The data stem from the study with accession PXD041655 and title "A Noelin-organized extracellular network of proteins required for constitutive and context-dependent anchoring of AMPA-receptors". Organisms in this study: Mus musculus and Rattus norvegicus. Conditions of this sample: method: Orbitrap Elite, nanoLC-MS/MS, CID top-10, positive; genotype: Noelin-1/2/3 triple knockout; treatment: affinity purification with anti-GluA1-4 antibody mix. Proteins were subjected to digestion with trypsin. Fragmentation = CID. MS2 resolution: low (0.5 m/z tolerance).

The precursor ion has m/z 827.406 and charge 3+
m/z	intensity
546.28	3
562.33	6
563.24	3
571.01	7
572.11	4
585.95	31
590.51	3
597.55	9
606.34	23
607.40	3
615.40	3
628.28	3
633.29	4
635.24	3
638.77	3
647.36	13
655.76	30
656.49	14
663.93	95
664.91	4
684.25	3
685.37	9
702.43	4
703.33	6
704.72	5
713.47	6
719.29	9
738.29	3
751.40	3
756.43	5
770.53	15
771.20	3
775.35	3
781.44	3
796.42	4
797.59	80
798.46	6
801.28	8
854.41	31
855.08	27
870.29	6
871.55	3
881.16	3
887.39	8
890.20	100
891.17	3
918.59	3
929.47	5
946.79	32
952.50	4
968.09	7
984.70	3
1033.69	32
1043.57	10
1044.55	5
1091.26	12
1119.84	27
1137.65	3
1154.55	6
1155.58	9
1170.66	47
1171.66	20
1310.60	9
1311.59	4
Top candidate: R[+14.0157]GNAGDC[+57.0215]LANPAVPWGQGVEIER
Confidence in the match: 0.50
Competing matches: RGNAGD[+14.0157]C[+57.0215]LANPAVPWGQGVEIER - 0.35; other - 0.15
Peak annotations, assuming the first: 546.28 (y4+) | 571.01 (b11++) | 585.95 (y10++) | 597.55 (b12-H2O++) | 606.34 (b12++) | 655.76 (b13++) | 685.37 (y6-NH3+) | 702.43 (y6+) | 719.29 (y13++) | 797.59 (b15++) | 887.39 (y8+) | 890.20 (b17++) | 918.59 (b18++) | 929.47 (b9+) | 968.09 (b19++) | 1043.57 (b10+) | 1044.55 (b10+ M+1) | 1155.58 (y22++) | 1170.66 (y10+) | 1171.66 (y10+ M+1) | 1310.60 (b13+) | 1311.59 (b13+ M+1)